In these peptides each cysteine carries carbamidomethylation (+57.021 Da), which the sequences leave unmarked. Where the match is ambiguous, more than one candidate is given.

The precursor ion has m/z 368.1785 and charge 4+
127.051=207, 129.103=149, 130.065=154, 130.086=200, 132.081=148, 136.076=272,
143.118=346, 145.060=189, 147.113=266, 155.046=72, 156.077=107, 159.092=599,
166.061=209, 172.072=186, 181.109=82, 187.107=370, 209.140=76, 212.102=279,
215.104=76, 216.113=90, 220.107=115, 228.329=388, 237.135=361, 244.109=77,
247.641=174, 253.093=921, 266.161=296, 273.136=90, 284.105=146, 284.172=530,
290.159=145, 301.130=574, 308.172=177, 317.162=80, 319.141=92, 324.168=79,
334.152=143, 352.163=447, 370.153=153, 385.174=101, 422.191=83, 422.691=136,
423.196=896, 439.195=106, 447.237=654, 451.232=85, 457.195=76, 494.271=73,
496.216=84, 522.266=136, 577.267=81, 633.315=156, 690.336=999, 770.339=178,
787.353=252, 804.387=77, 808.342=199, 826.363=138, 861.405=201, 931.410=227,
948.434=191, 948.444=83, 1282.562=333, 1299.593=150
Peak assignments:
147.113  y1 +K
284.172  y2 +H
447.237  y3 +Y
633.315  y4 +W
317.162  y4++
690.336  y5 +G
804.387  y6 +N
861.405  y7 +G
948.434  y8 +S
1299.593  y11 +HDV
308.172  b3 +AVH
423.196  b4 +D
212.102  b4++
522.266  b5 +V
129.103  y1-H2O
130.086  y1-NH3
266.161  y2-H2O
787.353  y6-NH3
422.691  y7-NH3++
931.410  y8-NH3
1282.562  y11-NH3
290.159  b3-H2O
143.118  a2
494.271  a5
127.051  int SG-H2O
145.060  int SG
172.072  int GN
187.107  int VS
209.140  int VH-CO
215.104  int DV
216.113  int GW-CO
237.135  int VH
244.109  int GW
253.093  int HD
273.136  int YH-CO
301.130  int YH
352.163  int VHD
439.195  int HDVS
451.232  int VHDV
136.076  imm. Y
159.092  imm. W
Peptide call: AVHDVSGNGWYHK - 99%
PTMs: none
Chemical formula: C66H92N20O19
Theoretical neutral mass: 1468.6848 Da
Explained intensity: 79%
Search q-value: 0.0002
Protein match: PilC2 (pilC2, B6SE68)
Stretches of unproven order: A1-V2

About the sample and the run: Organism of origin: Kingella kingae PYKK081. Recorded for this sample: strain: KK03; genotype: wild type; material: purified type IV pili; medium: chocolate agar. The proteins had been digested by trypsin. Acquired on Orbitrap Exploris 480.